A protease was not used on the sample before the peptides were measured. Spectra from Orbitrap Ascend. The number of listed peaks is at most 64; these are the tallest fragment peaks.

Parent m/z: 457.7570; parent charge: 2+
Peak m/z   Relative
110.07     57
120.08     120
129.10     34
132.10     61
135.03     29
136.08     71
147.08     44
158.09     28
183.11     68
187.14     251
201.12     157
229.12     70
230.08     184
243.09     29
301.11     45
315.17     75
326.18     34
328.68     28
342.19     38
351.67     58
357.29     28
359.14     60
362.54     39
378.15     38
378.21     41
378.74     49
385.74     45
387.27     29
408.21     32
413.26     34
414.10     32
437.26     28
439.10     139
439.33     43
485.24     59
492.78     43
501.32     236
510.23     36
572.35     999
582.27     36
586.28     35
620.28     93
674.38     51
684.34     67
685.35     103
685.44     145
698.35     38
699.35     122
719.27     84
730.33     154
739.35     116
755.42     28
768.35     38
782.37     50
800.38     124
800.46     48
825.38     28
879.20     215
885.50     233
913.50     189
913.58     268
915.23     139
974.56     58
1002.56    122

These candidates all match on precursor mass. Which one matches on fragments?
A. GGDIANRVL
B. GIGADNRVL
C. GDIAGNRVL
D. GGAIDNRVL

Candidate A.

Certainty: secure
Ion assignments: y5 at 572.35, y4 at 501.32, b3 at 230.08, y6 at 685.44, b7 at 684.34, y1 at 132.10, y7 at 800.46, int(ANR) at 342.19, b6-H2O at 510.23, y3 at 387.27